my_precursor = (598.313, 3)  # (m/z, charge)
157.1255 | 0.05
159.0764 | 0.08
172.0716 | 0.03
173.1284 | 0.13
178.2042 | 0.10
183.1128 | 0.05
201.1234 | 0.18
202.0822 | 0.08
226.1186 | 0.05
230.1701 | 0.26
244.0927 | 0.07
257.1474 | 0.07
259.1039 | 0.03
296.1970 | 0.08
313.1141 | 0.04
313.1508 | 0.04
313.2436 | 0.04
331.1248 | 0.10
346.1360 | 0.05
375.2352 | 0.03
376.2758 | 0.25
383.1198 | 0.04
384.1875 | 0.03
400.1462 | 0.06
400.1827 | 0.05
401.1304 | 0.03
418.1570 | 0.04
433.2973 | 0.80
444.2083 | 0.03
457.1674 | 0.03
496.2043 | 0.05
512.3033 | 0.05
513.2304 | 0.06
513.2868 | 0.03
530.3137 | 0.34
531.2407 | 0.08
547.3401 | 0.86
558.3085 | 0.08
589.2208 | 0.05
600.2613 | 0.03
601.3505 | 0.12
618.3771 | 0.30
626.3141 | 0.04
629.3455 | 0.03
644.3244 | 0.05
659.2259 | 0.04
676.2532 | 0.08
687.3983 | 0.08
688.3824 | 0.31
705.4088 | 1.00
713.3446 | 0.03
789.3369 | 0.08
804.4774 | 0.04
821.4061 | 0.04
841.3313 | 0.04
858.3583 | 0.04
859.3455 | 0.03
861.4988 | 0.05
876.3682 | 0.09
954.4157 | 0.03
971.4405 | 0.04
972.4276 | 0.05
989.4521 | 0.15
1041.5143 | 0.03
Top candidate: ISLSNESSNGVSANGK(tmt) 99%
Molecular formula: C70[13C]4H126N21[15N]O29
Calculated monoisotopic mass: 1791.9166 Da
Explained intensity: 79%
Species: Mus musculus
Precursor neutral mass: 1791.917 Da
Residues whose order the peaks leave open: I1-S2, L3-E6, S7-N9
Fragment assignments: 376.2758 (y1), 433.2973 (y2), 547.3401 (y3), 618.3771 (y4), 705.4088 (y5), 804.4774 (y6), 861.4988 (y7), 201.1234 (b2), 644.3244 (b6), 989.4521 (b10), 530.3137 (y3-NH3), 601.3505 (y4-NH3), 687.3983 (y5-H2O), 688.3824 (y5-NH3), 183.1128 (b2-H2O), 296.1970 (b3-H2O), 626.3141 (b6-H2O), 713.3446 (b7-H2O), 971.4405 (b10-H2O), 972.4276 (b10-NH3), 173.1284 (a2), 159.0764 (internal-SA), 172.0716 (internal-NG), 202.0822 (internal-SN), 244.0927 (internal-NE), 259.1039 (internal-SNG), 313.1141 (internal-SNE-H2O), 331.1248 (internal-SNE), 346.1360 (internal-SSNG), 418.1570 (internal-SNES), 444.2083 (internal-LSNE), 230.1701 (cleaved tag)

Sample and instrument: Species of origin: Mus musculus. Sample details: run type: fraction series; material: liver; genotype: Hlcs floxed; time: 24 h fasted; tmt mix: eGFP-injected control and iCre-injected Hlcs liver knockout; fraction: 21. Peptides were generated by digestion with trypsin. MS2 spectra: HCD, acquired on Orbitrap Fusion Lumos.